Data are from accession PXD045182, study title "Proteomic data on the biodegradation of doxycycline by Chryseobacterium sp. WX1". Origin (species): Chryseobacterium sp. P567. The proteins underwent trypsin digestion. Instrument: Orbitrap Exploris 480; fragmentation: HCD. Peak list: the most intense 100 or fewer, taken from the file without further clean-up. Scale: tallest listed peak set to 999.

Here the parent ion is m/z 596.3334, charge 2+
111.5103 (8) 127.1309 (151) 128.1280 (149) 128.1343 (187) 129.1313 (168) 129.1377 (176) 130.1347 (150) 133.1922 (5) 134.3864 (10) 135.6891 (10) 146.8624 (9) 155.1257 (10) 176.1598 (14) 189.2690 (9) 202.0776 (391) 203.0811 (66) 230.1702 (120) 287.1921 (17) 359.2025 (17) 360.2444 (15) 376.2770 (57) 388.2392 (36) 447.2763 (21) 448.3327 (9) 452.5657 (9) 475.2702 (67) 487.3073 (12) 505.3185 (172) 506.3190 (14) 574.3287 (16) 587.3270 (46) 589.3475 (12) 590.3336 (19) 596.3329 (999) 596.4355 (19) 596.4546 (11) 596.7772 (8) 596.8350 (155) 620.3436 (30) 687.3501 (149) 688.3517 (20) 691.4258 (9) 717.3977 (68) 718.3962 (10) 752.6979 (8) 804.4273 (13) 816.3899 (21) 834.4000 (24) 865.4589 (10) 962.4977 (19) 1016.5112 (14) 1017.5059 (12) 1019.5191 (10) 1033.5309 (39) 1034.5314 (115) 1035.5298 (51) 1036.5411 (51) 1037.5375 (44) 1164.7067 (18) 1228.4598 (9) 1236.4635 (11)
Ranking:
1. [TMT6plex]-GTSPN[Deamidated]EK[TMT6plex]	0.99
Modifications: a TMT 6/10/11-plex tag on the N-terminus, deamidation on N5 and a TMT 6/10/11-plex tag on K7 | Mass error: -2.2 ppm | Bond coverage: 6 of 6 | Protein match: Gliding motility protein GldM (EU348_15010, A0A411DQ30) | Location: 192-198 | Observed mass: 1190.652 Da
Annotated peaks: 596.3329 [p++], 128.1343 [reporter], 129.1377 [reporter], 505.3185 [y2], 129.1313 [reporter], 127.1309 [reporter], 130.1347 [reporter], 128.1280 [reporter], 687.3501 [b5], 230.1702 [tag ion], 717.3977 [y4], 475.2702 [b3], 376.2770 [y1], 587.3270 [p-H2O++], 388.2392 [b2], 620.3436 [y3], 816.3899 [b6], 447.2763 [a3], 688.3517 [b5 iso1], 287.1921 [b1], 359.2025 [y4++], 360.2444 [a2], 506.3190 [y2 iso1], 804.4273 [y5], 487.3073 [y2-H2O], 718.3962 [y4 iso1]